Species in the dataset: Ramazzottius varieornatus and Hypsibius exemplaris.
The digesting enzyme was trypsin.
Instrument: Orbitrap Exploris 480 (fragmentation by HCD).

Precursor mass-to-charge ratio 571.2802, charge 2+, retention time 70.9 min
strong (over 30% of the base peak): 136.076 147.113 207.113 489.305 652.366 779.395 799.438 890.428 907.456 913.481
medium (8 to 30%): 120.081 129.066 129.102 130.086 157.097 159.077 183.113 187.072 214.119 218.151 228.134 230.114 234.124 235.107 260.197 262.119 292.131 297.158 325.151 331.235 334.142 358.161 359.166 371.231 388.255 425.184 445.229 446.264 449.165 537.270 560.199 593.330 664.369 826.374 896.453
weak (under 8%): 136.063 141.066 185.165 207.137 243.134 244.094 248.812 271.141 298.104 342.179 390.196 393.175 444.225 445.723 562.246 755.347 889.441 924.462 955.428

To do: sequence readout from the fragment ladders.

Precursor m/z 571.2802, charge 2+, neutral mass 1140.546 Da.

y series, read from the C-terminus, beginning at water plus a proton (19.018):
y1 147.113: +128.095 = K
y2 218.151: +71.038 = A
y3 331.235: +113.084 = L/I
y4 446.264: +115.029 = D
y5 593.330: +147.066 = F
y6 664.369: +71.039 = A
y7 779.395: +115.026 = D
y8 907.456: +128.061 = Q
Intact peptide (MH+) less the final y ion: 234.10 = tentatively A + Y, or F + S, or H + P, order unknown

Together the steps give {234.10}QDAFDLAK, with each open stretch written as its mass. Mass does not tell L from I, so L stands for either.

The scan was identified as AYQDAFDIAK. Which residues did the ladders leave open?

AY accounts for the 234.10 gap (calc. 234.100).
Peptide mass: 1140.545 Da (calculated).

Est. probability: 0.99
Marked peaks:
ion	m/z
immonium Y	136.076
a2	207.113
y7	779.395
y8-NH3	890.428
y8	907.456
y1	147.113
DA-CO internal	159.077
immonium F	120.081
y1-H2O	129.102
y8-H2O^2	445.229
DA internal	187.072
y5	593.330
y6	664.369
b2	235.107
DAFD internal	449.165
y1-NH3	130.086
y2	218.151
YQ internal	292.131
y4	446.264
DAF internal	334.142
y3	331.235
QD internal	244.094
y8-H2O	889.441
Probable second peptide in the scan: AGVNFYTQLK, 2+, precursor 570.81. Ions: b2 129.066, b3 228.134, y2 260.197, b4 342.179, y3 388.255, y4 489.305, y5 652.366, y6 799.438, y7 913.481